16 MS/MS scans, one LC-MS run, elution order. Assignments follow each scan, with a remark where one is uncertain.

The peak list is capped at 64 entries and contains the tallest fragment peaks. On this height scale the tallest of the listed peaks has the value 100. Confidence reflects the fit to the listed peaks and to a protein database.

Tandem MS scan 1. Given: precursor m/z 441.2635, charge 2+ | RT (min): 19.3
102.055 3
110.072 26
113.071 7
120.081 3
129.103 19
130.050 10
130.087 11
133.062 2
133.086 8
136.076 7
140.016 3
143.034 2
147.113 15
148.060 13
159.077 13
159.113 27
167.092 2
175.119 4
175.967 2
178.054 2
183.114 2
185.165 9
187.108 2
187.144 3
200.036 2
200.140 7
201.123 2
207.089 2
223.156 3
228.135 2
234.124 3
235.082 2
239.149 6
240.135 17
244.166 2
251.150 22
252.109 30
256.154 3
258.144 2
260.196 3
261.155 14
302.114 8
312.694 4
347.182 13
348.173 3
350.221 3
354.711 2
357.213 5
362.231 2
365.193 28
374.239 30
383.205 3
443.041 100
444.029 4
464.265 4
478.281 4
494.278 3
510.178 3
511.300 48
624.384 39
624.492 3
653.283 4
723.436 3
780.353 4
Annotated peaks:
mz,ion
511.300,y(4)+
624.384,y(5)+
374.239,y(3)+
365.193,internal LHN
110.072,H immonium
129.103,y(1)-H2O+
240.135,b(3)-H2O+
147.113,y(1)+
159.077,b(2)+
130.087,y(1)-NH3+
357.213,y(3)-NH3+
464.265,internal VLHN
312.694,y(5)++
256.154,y(4)++
260.196,y(2)+
350.221,internal VLH
494.278,y(4)-NH3+
362.231,y(6)++
258.144,b(3)+
Candidates, best first:
- ASVLHNLK | 99%
Elemental formula: C39H68N12O11

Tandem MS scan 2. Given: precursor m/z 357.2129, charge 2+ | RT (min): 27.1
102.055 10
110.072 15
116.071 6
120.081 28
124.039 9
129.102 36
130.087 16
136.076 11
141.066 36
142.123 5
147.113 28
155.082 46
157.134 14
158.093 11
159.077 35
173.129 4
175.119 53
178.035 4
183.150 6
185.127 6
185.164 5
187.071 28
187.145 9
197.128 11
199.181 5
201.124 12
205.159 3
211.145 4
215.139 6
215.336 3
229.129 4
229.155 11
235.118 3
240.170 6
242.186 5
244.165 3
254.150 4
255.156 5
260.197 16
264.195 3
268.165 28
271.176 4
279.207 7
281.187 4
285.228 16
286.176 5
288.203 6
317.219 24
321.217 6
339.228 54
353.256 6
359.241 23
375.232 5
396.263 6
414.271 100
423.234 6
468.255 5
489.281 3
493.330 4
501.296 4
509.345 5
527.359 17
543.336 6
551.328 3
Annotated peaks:
mz,ion
414.271,y(4)+
129.102,y(1)-H2O+
159.077,a(2)+
268.165,internal IPG
147.113,y(1)+
187.071,b(2)+
317.219,y(3)+
527.359,y(5)+
260.197,y(2)+
130.087,y(1)-NH3+
396.263,y(4)-H2O+
242.186,y(2)-H2O+
Candidates, best first:
- DAIPGLK | 99%
Elemental formula: C32H56N8O10

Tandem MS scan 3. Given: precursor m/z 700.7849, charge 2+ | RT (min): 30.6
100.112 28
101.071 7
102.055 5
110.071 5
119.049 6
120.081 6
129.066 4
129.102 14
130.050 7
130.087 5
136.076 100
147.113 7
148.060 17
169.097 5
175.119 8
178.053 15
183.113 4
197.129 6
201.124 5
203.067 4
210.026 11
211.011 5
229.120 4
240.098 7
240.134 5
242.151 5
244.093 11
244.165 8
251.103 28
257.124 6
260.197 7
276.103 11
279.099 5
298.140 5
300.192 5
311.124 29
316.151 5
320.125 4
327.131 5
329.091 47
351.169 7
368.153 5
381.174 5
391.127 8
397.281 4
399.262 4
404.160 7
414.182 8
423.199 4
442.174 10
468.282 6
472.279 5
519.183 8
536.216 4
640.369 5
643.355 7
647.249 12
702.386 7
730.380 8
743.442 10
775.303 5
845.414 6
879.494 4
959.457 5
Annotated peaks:
mz,ion
136.076,Y immonium
311.124,y(2)+
148.060,y(1)+
647.249,b(5)+
244.093,b(2)+
519.183,b(4)+
391.127,b(3)+
404.160,internal QM(+15.99)Q
101.071,Q immonium
130.050,y(1)-H2O+
327.131,b(3)-CH4SO+
298.140,internal LSD-H2O
775.303,b(6)+
316.151,internal LSD
102.055,E immonium
Candidates, best first:
- DQM(+15.99)QQQLSDYE | 99%
Elemental formula: C56H85N15O25S

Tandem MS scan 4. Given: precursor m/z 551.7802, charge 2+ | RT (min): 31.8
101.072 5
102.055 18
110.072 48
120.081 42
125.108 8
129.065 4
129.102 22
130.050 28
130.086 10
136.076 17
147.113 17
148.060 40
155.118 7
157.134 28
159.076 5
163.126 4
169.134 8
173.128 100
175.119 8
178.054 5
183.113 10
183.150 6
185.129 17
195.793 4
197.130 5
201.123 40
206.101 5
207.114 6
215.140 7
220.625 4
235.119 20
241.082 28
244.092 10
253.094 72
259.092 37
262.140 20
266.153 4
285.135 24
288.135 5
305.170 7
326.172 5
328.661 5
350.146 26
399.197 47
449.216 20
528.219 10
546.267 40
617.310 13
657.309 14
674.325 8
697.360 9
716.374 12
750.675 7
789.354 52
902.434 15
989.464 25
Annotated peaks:
mz,ion
173.128,a(2)+
253.094,internal HD
789.354,y(6)+
110.072,H immonium
399.197,y(3)+
120.081,F immonium
546.267,y(4)+
201.123,b(2)+
989.464,y(8)+
285.135,internal FH
129.102,y(1)-H2O+
262.140,y(2)+
147.113,y(1)+
902.434,y(7)+
244.092,internal DQ
528.219,internal DQFH
183.113,b(2)-H2O+
130.086,y(1)-NH3+
674.325,y(5)+
328.661,y(5)-H2O++
101.072,Q immonium
Candidates, best first:
- LSLDQFHDK | 99%
Elemental formula: C49H75N13O16

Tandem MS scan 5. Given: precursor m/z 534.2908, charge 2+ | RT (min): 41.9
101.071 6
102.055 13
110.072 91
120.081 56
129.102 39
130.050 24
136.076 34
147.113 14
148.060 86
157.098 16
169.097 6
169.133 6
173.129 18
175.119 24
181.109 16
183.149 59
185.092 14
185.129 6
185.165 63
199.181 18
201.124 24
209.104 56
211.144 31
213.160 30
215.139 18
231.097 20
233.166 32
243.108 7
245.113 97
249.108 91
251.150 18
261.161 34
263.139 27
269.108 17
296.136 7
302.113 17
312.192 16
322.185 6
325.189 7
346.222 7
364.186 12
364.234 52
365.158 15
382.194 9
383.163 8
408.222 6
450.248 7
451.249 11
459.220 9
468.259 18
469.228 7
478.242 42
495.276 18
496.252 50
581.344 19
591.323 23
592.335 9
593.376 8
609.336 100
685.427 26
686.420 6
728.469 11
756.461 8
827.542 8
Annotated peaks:
mz,ion
609.336,b(6)+
249.108,y(2)+
110.072,H immonium
148.060,y(1)+
209.104,b(2)+
496.252,b(5)+
478.242,b(5)-H2O+
130.050,y(1)-H2O+
591.323,b(6)-H2O+
231.097,y(2)-H2O+
581.344,a(6)+
468.259,a(5)+
312.192,internal PIT
181.109,a(2)+
365.158,b(4)-H2O+
102.055,E immonium
383.163,b(4)+
296.136,b(3)+
Candidates, best first:
- HASSILPITE | 99%
Elemental formula: C47H78N12O16

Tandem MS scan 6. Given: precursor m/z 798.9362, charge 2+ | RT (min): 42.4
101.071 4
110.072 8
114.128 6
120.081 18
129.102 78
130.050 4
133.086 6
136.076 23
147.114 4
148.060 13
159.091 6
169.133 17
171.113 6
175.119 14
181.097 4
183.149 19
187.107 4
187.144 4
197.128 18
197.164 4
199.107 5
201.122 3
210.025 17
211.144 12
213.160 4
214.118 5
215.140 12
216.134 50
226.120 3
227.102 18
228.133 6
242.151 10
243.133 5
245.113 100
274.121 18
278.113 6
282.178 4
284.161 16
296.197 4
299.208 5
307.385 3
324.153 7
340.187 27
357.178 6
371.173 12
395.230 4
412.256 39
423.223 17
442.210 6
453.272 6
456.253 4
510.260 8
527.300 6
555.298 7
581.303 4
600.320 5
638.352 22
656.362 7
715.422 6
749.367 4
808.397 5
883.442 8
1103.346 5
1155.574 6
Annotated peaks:
mz,ion
245.113,y(2)+
412.256,internal PVSK
638.352,y(6)-H2O+
227.102,y(2)-H2O+
423.223,internal PEPV
284.161,internal PVS
148.060,y(1)+
371.173,internal SWP
510.260,internal PEPVS
656.362,y(6)+
715.422,b(6)+
159.091,W immonium
1155.574,y(10)+
130.050,y(1)-H2O+
Candidates, best first:
- KTLVSWPEPVSKPE | 60%

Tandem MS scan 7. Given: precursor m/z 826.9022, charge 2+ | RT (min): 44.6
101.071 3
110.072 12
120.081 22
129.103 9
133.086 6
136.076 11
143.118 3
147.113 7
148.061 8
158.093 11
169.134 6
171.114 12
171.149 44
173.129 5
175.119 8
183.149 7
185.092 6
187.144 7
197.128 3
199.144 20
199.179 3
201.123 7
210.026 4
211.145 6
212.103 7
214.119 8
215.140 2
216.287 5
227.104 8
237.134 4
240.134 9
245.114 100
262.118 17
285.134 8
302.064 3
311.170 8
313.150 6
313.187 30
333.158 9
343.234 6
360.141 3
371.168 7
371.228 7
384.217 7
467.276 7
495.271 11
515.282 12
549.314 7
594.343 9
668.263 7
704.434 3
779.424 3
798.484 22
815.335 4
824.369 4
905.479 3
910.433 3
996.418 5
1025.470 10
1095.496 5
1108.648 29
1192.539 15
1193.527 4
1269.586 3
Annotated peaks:
mz,ion
245.114,y(2)+
171.149,a(2)+
313.187,b(3)+
120.081,F immonium
199.144,b(2)+
110.072,H immonium
495.271,internal PIFH
594.343,internal PIFHV
148.061,y(1)+
227.104,y(2)-H2O+
1269.586,y(11)+
360.141,y(3)+
Candidates, best first:
- VVNAPIFHVNSDDPE | 55%

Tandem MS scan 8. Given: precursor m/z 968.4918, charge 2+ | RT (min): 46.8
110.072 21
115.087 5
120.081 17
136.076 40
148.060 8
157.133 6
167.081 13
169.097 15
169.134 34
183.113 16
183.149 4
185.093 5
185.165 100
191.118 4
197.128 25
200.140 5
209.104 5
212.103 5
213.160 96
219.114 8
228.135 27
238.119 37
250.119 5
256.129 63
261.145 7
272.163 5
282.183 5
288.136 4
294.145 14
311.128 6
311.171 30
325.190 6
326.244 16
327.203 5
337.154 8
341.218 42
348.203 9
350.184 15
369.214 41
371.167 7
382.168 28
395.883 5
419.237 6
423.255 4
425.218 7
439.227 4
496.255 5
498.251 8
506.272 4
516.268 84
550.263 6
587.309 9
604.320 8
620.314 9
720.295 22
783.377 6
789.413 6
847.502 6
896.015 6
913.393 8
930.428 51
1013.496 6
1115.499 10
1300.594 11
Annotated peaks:
mz,ion
185.165,a(2)+
213.160,b(2)+
930.428,y(8)+
341.218,internal ILN
136.076,Y immonium
311.171,internal NPV
720.295,y(6)+
110.072,H immonium
326.244,b(3)+
1300.594,y(12)+
620.314,internal PLHASN
348.203,internal PLH
148.060,y(1)+
371.167,internal NAGQ
425.218,internal NPVN
419.237,internal PLHA
311.128,y(2)+
325.190,internal LNP
439.227,internal PVNAG
506.272,internal PLHAS
Candidates, best first:
- VILNPVNAGQPLHASNYE | 75%

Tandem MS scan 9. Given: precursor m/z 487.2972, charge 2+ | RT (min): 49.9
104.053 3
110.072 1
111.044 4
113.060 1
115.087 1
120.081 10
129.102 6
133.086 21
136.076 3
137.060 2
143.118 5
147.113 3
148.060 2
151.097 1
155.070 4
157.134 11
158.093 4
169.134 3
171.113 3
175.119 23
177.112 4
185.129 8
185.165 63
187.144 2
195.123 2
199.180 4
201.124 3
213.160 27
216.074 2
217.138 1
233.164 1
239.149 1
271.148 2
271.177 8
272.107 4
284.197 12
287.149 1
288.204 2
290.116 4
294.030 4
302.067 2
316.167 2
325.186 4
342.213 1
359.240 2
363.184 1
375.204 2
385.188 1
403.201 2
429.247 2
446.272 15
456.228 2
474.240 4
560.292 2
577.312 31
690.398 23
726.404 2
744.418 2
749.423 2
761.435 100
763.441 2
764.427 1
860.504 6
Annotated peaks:
mz,ion
761.435,y(7)+
185.165,a(2)+
577.312,y(5)+
213.160,b(2)+
690.398,y(6)+
175.119,y(1)+
446.272,y(4)+
284.197,b(3)+
157.134,internal AL-CO
185.129,internal AL
271.177,y(2)-NH3+
860.504,y(8)+
143.118,internal VA-CO
158.093,y(1)-NH3+
272.107,internal MSA-H2O
290.116,internal MSA
171.113,internal VA
104.053,M immonium
560.292,y(5)-NH3+
359.240,y(3)+
288.204,y(2)+
403.201,internal ALMS
429.247,y(4)-NH3+
316.167,internal ALM
342.213,y(3)-NH3+
Candidates, best first:
- LVALMSAIR | 99%
Elemental formula: C43H80N12O11S

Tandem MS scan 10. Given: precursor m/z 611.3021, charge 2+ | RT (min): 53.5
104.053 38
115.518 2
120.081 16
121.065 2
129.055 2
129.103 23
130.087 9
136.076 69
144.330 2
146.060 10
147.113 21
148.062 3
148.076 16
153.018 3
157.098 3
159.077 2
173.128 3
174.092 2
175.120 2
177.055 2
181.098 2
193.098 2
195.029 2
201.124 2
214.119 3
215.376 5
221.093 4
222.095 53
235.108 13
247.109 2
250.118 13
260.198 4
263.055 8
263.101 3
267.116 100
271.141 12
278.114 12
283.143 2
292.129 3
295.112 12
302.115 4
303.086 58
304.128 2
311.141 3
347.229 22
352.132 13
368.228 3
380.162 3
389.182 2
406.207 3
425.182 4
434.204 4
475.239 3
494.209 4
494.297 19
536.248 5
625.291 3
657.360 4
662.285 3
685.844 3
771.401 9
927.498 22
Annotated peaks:
mz,ion
267.116,a(2)+
136.076,Y immonium
104.053,M immonium
129.103,y(1)-H2O+
927.498,y(8)+
347.229,y(3)+
147.113,y(1)+
494.297,y(4)+
120.081,F immonium
250.118,internal NY-CO
352.132,b(3)+
235.108,internal FS
271.141,internal GVN
295.112,b(2)+
278.114,internal NY
771.401,y(6)+
130.087,y(1)-NH3+
260.198,y(2)+
425.182,internal NYF
657.360,y(5)+
221.093,internal YG
434.204,internal YGVN
214.119,internal VN
173.128,internal SI-CO
311.141,internal YF
157.098,internal GV
283.143,internal YF-CO
193.098,internal YG-CO
201.124,internal SI
Candidates, best first:
- MYGVNYFSIK | 99%
Elemental formula: C58H84N12O15S

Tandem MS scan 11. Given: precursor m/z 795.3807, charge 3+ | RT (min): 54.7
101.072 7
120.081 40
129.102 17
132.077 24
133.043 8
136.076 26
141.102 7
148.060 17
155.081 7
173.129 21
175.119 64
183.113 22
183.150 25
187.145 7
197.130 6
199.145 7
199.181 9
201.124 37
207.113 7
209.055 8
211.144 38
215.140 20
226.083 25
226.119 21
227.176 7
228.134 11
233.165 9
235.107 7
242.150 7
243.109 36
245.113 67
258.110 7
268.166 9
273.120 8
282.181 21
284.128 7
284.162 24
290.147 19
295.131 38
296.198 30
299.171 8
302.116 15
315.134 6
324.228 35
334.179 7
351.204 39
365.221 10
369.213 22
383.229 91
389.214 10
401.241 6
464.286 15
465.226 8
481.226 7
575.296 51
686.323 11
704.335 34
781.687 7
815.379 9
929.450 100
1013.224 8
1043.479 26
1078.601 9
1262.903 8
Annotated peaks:
mz,ion
929.450,y(7)+
175.119,y(1)+
575.296,y(4)+
243.109,b(2)+
324.228,internal PLL
704.335,y(5)+
1043.479,y(8)+
226.083,b(2)-NH3+
290.147,y(2)+
686.323,y(5)-H2O+
389.214,y(3)+
815.379,y(6)-NH3+
133.043,C(cam) immonium
273.120,y(2)-NH3+
465.226,y(7)++
101.072,Q immonium
Candidates, best first:
- NQPLLLTSGC(+57.02)QENPQEWVDR | 90%
Elemental formula: C101H158N30O35S

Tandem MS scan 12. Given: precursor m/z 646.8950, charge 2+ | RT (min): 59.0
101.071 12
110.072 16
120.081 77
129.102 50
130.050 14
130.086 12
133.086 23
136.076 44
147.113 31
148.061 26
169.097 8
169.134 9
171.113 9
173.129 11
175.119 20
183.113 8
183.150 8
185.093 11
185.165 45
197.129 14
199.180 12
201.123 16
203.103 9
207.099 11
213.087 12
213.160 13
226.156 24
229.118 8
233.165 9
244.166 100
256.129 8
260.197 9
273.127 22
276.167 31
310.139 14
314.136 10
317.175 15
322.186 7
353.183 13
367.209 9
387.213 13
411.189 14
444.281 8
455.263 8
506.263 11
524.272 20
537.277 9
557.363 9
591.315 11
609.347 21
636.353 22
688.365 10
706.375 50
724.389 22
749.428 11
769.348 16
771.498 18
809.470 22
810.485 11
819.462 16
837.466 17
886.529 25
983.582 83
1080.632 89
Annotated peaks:
mz,ion
244.166,y(2)+
1080.632,y(10)+
983.582,y(9)+
129.102,y(1)-H2O+
185.165,a(2)+
147.113,y(1)+
886.529,y(8)+
226.156,y(2)-H2O+
524.272,internal PPDTL
771.498,y(7)+
411.189,internal PPDT
310.139,internal PPD
213.160,b(2)+
130.086,y(1)-NH3+
314.136,internal PDT
557.363,y(5)+
444.281,y(4)+
Candidates, best first:
- LVPPDTLLSLPK | 99%
Elemental formula: C61H105N13O17

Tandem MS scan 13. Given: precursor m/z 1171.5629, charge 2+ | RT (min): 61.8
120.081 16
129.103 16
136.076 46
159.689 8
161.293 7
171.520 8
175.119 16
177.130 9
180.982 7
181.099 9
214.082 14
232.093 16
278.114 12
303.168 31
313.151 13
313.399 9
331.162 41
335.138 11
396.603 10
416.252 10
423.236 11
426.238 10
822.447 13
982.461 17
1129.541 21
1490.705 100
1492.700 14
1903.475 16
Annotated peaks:
mz,ion
1490.705,y(12)+
136.076,Y immonium
331.162,b(4)+
303.168,a(4)+
1129.541,y(9)+
982.461,y(8)+
232.093,b(3)+
120.081,F immonium
175.119,y(1)+
214.082,b(3)-H2O+
313.151,b(4)-H2O+
822.447,y(7)+
423.236,y(3)+
426.238,b(5)-H2O+
Candidates, best first:
- SSGVLYSSAPTYFC(+57.02)GQTLTFR | 90%
Elemental formula: C105H156N26O33S

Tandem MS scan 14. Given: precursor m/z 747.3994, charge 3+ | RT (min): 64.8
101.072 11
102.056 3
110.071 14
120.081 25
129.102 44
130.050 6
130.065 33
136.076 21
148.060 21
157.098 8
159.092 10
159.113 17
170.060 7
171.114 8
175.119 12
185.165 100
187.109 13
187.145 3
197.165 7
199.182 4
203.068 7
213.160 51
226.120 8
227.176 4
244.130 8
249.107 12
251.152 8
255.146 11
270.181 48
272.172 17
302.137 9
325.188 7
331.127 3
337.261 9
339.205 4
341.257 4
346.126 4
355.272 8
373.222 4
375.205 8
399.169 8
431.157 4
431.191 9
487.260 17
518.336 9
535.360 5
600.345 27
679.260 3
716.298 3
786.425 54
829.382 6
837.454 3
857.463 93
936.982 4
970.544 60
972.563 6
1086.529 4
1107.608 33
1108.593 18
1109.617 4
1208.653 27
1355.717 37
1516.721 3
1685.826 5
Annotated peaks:
mz,ion
185.165,a(2)+
857.463,y(7)+
970.544,y(8)+
786.425,y(6)+
213.160,b(2)+
270.181,b(3)+
129.102,internal GV-CO
1355.717,y(11)+
1107.608,y(9)+
600.345,y(5)+
1208.653,y(10)+
120.081,F immonium
159.113,internal VS-CO
487.260,y(4)+
272.172,y(2)+
110.071,H immonium
187.109,internal VS
175.119,y(1)+
255.146,y(2)-NH3+
101.072,Q immonium
159.092,W immonium
302.137,internal SVD
226.120,internal GVS-H2O
157.098,internal GV
171.114,internal LG
251.152,internal HL
244.130,internal GVS
203.068,internal DS
1685.826,y(14)+
373.222,y(3)+
331.127,internal DSQ
Candidates, best first:
- VLGVSVDSQFTHLAWINTPR | 99%
Elemental formula: C102H158N28O29

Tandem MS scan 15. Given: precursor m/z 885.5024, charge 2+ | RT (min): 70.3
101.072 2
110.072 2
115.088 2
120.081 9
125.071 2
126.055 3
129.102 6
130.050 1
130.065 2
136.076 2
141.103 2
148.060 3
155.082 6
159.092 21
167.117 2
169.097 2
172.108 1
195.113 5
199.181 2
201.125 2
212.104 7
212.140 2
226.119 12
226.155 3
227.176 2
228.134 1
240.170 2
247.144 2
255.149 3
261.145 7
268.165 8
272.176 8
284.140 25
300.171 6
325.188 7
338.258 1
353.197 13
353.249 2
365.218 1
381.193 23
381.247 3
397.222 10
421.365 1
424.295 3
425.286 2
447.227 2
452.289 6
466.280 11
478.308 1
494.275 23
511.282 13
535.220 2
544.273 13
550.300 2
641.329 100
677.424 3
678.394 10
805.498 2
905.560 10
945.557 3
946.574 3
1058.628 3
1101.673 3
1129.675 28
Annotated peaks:
mz,ion
641.329,y(5)+
1129.675,b(11)+
284.140,internal PW
381.193,internal PPW
494.275,internal PPWL
159.092,W immonium
544.273,y(4)+
226.119,internal PQ
397.222,internal PWL
678.394,b(6)+
272.176,internal WL-CO
268.165,internal PGI
325.188,internal PNL
261.145,y(2)+
212.104,internal PN
155.082,internal PG
300.171,internal WL
452.289,internal PGILA
195.113,internal PP
381.247,internal PGIL
226.155,b(2)+
1101.673,a(11)+
1058.628,b(10)+
945.557,b(9)+
148.060,y(1)+
169.097,internal AP
141.103,internal AP-CO
550.300,internal PNLPQ
167.117,internal PP-CO
227.176,internal IL
447.227,y(3)+
199.181,internal IL-CO
101.072,Q immonium
130.050,y(1)-H2O+
228.134,internal NL
Candidates, best first:
- KPNLPQPGILAPPWLE | 99%
Elemental formula: C85H132N20O21

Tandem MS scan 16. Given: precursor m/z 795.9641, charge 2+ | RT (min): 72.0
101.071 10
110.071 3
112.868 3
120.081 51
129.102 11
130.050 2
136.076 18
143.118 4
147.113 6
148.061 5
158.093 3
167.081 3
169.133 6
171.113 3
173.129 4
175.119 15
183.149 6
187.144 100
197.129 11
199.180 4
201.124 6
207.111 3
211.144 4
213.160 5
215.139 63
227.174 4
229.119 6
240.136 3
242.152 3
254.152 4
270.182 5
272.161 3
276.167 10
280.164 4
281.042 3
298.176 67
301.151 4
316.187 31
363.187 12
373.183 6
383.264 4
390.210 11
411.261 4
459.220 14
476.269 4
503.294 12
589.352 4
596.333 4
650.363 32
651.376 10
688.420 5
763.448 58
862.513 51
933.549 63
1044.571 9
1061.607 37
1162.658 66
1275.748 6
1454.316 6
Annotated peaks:
mz,ion
187.144,a(2)+
298.176,b(3)-H2O+
1162.658,y(10)+
933.549,y(8)+
215.139,b(2)+
763.448,y(6)+
120.081,F immonium
862.513,y(7)+
1061.607,y(9)+
650.363,y(5)+
316.187,b(3)+
175.119,y(1)+
503.294,y(4)+
390.210,y(3)+
197.129,b(2)-H2O+
101.071,Q immonium
276.167,y(2)+
1275.748,y(11)+
373.183,y(3)-NH3+
213.160,internal VI
411.261,b(4)-H2O+
301.151,internal TQA
143.118,internal AV-CO
171.113,internal AV
158.093,y(1)-NH3+
Candidates, best first:
- TLTITQAVIFINTR | 70%
- TLTITQAVIFLNTR | 30%
The sequence fits with Ile and with Leu.

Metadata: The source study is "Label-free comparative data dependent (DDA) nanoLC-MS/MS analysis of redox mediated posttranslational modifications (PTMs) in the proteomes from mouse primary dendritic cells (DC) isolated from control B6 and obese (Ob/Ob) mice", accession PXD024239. The sample originates from Mus musculus. Peptides were produced with trypsin as the protease. MS/MS acquired on Q Exactive HF.